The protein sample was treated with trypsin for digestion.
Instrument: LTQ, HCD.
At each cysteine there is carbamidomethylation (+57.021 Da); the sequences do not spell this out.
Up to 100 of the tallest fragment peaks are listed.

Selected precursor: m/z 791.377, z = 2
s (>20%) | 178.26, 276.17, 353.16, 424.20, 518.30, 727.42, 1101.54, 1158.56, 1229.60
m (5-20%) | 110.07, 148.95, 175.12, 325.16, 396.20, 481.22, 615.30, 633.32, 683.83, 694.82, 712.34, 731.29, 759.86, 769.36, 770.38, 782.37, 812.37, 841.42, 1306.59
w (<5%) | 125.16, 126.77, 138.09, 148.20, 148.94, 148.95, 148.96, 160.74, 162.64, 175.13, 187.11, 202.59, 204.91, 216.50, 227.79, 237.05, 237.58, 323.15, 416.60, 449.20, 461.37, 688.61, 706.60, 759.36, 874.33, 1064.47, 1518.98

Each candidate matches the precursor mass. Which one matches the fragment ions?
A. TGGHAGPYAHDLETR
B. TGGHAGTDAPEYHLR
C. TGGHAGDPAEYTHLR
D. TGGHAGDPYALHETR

Choose A, TGGHAGPYAHDLETR. b and y ion matches: 18 for A, 10 for B, 10 for C and 12 for D.

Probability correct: 99%
Labelled peaks: [(175.12, "y1"), (276.17, "y2"), (518.30, "y4"), (633.32, "y5"), (770.38, "y6"), (841.42, "y7"), (1101.54, "y9"), (1158.56, "y10"), (1229.60, "y11"), (615.30, "y11++"), (683.83, "y12++"), (712.34, "y13++"), (353.16, "b4"), (424.20, "b5"), (481.22, "b6"), (812.37, "b9"), (1064.47, "b11"), (1306.59, "b13"), (325.16, "a4"), (396.20, "a5"), (782.37, "precursor-H2O++"), (323.15, "GGHA internal"), (110.07, "immonium H")]